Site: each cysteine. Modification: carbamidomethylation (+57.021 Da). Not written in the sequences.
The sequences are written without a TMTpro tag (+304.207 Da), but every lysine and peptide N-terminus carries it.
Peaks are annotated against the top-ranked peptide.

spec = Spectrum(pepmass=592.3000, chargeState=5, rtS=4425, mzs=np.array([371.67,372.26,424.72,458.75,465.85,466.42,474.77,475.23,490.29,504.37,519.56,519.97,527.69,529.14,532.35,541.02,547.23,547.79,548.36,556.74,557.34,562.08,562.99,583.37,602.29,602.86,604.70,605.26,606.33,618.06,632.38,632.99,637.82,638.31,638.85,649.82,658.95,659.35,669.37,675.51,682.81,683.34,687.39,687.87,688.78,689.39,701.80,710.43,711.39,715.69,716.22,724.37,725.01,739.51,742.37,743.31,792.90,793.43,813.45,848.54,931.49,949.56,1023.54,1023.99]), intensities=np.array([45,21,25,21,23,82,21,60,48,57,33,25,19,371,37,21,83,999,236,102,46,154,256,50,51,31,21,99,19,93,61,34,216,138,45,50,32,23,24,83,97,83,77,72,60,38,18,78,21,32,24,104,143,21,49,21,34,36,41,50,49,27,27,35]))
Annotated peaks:
490.29,y4
529.14,b11(3+)
562.08,b12(3+)
605.26,y5
606.33,y5 M+1
637.82,y12(2+)
675.51,y19(3+)
682.81,b16(3+)
687.39,y13(2+)
710.43,b3
711.39,b3 M+1
724.37,b10(2+) or y6-18
742.37,y6
743.31,y6 M+1
813.45,y7
1023.54,b16(2+)
Hits: {"YLESHEEALAHVAGYAVAHDVSER": "99%"}
Formula: C124[13C]7H198N34[15N]2O42; Explained intensity: 30%; Bonds covered: 9 of 23; Measured neutral mass: 2956.464 Da; Order taken from the database: Y1-E3, S4-H5, E6-H11, A13-A16, V21-R24

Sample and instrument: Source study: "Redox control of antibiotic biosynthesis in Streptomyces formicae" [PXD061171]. The material is from Streptomyces formicae. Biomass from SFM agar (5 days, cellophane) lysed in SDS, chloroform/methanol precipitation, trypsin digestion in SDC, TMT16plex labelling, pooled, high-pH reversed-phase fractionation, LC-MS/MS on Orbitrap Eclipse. Conditions of this sample: material: whole-cell biomass; medium: SFM agar; time: 5 days growth. The digesting enzyme was trypsin. Mass spectrometer: Orbitrap Eclipse. Fragmentation method: CID. Fragment tolerance: 0.5 m/z.